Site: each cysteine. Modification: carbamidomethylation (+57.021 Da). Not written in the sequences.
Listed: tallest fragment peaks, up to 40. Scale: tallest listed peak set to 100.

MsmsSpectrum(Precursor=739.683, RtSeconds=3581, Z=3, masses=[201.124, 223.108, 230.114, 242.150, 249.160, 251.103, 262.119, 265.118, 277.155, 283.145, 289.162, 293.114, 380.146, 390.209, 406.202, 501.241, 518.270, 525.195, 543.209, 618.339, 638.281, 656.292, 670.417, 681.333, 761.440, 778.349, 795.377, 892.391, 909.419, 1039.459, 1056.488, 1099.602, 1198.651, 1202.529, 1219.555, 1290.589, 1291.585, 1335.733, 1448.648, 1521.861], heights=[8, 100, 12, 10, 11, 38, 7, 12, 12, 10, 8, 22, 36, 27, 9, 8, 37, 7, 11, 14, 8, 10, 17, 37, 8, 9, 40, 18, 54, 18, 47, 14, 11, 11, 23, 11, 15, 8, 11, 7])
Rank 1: SYEYLLSAAYFNNYQTNR
Match confidence: high, 99%
Alternative assignments: nothing close
Elemental formula: C101H141N25O32
Calculated monoisotopic mass: 2216.0174 Da
Bonds covered: 14 of 17
Order not fixed by the main ion series: S1-Y2, S7-A8, N17-R18
Fragment matches:
internal LS: 201.124
a2: 223.108
internal QT: 230.114
internal YL-28: 249.160
b2: 251.103
internal FN: 262.119
internal YE-28: 265.118
internal YL: 277.155
y2: 289.162
internal YE: 293.114
b3: 380.146
y3: 390.209
y4-17: 501.241
y4: 518.270
b4-18: 525.195
b4: 543.209
b5-18: 638.281
b5: 656.292
y5: 681.333
y6-17: 778.349
y6: 795.377
y7-17: 892.391
y7: 909.419
y8-17: 1039.459
y8: 1056.488
y9-17: 1202.529
y9: 1219.555
y10: 1290.589
y10 isotope: 1291.585
y12: 1448.648

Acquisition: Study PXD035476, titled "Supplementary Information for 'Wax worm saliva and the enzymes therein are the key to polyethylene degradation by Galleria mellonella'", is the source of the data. This one is from Galleria mellonella. Sample conditions: material: saliva; time: larva; medium: beeswax. Proteins were subjected to digestion with trypsin. MS instrument: Q Exactive HF.